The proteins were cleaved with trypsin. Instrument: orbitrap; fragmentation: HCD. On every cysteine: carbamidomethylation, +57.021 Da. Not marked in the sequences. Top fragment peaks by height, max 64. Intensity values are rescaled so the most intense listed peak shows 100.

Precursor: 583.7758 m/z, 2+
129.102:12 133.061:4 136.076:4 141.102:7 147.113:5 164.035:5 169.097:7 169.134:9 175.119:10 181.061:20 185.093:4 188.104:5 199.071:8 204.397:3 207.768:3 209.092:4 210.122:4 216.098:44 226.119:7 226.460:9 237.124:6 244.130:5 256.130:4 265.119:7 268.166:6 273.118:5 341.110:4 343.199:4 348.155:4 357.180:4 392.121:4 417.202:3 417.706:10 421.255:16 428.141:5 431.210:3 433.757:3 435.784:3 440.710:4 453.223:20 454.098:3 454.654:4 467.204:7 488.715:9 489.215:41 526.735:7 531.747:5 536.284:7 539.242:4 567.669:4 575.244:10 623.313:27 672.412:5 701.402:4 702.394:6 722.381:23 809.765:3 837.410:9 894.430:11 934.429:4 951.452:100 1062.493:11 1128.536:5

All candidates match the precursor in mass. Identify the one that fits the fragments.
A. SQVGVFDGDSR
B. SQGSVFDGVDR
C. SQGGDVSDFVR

It is C, SQGGDVSDFVR. Series b and y, matched ions: 3 for A, 5 for B and 10 for C.

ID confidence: 99%
Explained peaks: [(175.119, "y1"), (188.104, "a2"), (199.071, "b2-NH3"), (216.098, "b2"), (273.118, "b3"), (421.255, "y3"), (428.141, "b5-NH3"), (531.747, "y10-NH3++"), (536.284, "y4"), (623.313, "y5"), (722.381, "y6"), (837.410, "y7"), (894.430, "y8"), (934.429, "y9-NH3"), (951.452, "y9"), (1062.493, "y10-NH3")]